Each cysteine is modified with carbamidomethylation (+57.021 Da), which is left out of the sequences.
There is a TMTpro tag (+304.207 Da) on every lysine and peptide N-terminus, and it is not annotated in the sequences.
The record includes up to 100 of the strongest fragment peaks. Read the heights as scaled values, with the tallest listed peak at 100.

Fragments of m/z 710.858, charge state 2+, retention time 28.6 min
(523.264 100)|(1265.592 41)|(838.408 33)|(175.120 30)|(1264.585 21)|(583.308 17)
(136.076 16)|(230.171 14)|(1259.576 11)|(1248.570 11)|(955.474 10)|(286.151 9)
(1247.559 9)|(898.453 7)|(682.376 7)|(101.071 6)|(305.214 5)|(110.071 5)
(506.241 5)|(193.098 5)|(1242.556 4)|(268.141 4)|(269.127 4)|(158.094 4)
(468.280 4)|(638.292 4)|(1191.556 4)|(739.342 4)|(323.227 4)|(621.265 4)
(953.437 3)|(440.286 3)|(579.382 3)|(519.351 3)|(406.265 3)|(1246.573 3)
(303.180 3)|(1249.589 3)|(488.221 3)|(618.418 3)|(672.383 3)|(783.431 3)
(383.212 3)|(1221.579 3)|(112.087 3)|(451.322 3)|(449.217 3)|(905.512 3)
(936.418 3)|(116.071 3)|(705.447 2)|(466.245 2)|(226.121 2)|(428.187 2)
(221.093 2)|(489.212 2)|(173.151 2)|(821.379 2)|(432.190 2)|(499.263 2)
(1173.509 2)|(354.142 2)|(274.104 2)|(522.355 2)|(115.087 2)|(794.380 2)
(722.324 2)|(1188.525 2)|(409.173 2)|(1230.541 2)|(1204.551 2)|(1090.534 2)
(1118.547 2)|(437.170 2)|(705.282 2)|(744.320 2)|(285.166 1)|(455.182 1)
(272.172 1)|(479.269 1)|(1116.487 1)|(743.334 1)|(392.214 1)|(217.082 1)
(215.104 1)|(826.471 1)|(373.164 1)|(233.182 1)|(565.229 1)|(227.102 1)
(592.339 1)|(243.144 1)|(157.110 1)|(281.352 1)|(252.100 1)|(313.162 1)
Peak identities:
- 175.120: y_1 +R
- 303.180: y_2 +Q
- 466.245: y_3 +Y
- 523.264: y_4 +G
- 638.292: y_5 +D
- 739.342: y_6 +T
- 838.408: y_7 +V
- 953.437: y_8 +D
- 468.280: b_1 +Y
- 583.308: b_2 +D
- 682.376: b_3 +V
- 783.431: b_4 +T
- 898.453: b_5 +D
- 955.474: b_6 +G
- 1118.547: b_7 +Y
- 157.110: y_1-H2O
- 158.094: y_1-NH3
- 285.166: y_2-H2O
- 286.151: y_2-NH3
- 449.217: y_3-NH3
- 506.241: y_4-NH3
- 621.265: y_5-NH3
- 821.379: y_7-NH3
- 936.418: y_8-NH3
- 440.286: a_1
- 193.098: internal-GY-CO
- 215.104: internal-DV
- 217.082: internal-TD
- 221.093: internal-GY
- 274.104: internal-TDG
- 437.170: internal-TDGY
- 101.071: imm Q
- 112.087: imm R-NH3
- 136.076: imm Y
- 305.214: cleaved tag
Match: YDVTDGYQR
Match probability: 99%
Runners-up: none
PTMs: only the fixed ones | Formula: C56[13C]7H94N14[15N]2O21 | Calculated monoisotopic mass: 1419.6955 Da | Intensity explained: 57% | Backbone bonds with an ion: 8 of 8 | Source protein: Metabotropic glutamate receptor 5 (Grm5, Q3UVX5) | Residues: 310-318 | Residues the ladder does not order: none

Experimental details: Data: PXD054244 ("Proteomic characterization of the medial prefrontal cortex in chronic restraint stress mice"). The sample was prepared from Mus musculus. Protease: trypsin. The mass spectrometer was Orbitrap Fusion Lumos.